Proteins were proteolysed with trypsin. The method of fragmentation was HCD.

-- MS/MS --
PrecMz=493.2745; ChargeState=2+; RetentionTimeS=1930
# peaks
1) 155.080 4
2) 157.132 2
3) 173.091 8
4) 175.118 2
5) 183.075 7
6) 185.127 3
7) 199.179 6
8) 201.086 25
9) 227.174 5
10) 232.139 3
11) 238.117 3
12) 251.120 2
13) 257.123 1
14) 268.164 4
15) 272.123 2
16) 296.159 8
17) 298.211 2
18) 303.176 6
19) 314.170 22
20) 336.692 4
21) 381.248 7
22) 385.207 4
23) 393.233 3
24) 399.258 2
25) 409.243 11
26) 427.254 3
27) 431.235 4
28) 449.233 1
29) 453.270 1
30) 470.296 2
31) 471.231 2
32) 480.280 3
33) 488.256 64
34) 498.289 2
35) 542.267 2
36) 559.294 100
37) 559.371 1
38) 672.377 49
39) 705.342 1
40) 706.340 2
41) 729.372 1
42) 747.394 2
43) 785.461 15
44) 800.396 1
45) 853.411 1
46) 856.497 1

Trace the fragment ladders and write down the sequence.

Taking the precursor at m/z 493.2745 with its charge of 2+, we get a neutral mass of 984.534 Da.

y series | from C-terminus | start H2O + H+ (19.018):
y1 175.118: +156.100 = R
y2 232.139: +57.021 = G
y3 303.176: +71.037 = A
y4 431.235: +128.059 = Q
y5 488.256: +57.021 = G
y6 559.294: +71.038 = A
y7 672.377: +113.083 = L/I
y8 785.461: +113.084 = L/I
y9 856.497: +71.036 = A
Final y -> MH+: 129.04 = E

Here is the b series, read from the N-terminus and starting from a proton (1.007):
b2 201.086: +200.079 = a gap, perhaps A + E
b3 314.170: +113.084 = L/I
b4 427.254: +113.084 = L/I
b5 498.289: +71.035 = A

For the matched peptide, EALLAGQAGR, the calculated mass is 984.535 Da. The mass differences alone cannot distinguish L from I.

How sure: confident
Peak assignments: 157.13 -> int(AL-CO), 173.09 -> a2, 175.12 -> y1, 183.08 -> b2-H2O, 185.13 -> int(AL), 199.18 -> int(LL-CO), 201.09 -> b2, 227.17 -> int(LL), 232.14 -> y2, 257.12 -> int(AGQ), 296.16 -> b3-H2O, 298.21 -> int(ALL), 303.18 -> y3, 314.17 -> b3, 336.69 -> y7^2, 393.23 -> y8^2, 399.26 -> a4, 409.24 -> b4-H2O, 427.25 -> b4, 431.24 -> y4, 470.30 -> a5, 471.23 -> y5-NH3, 480.28 -> b5-H2O, 488.26 -> y5, 498.29 -> b5, 542.27 -> y6-NH3, 559.29 -> y6, 672.38 -> y7, 785.46 -> y8, 856.50 -> y9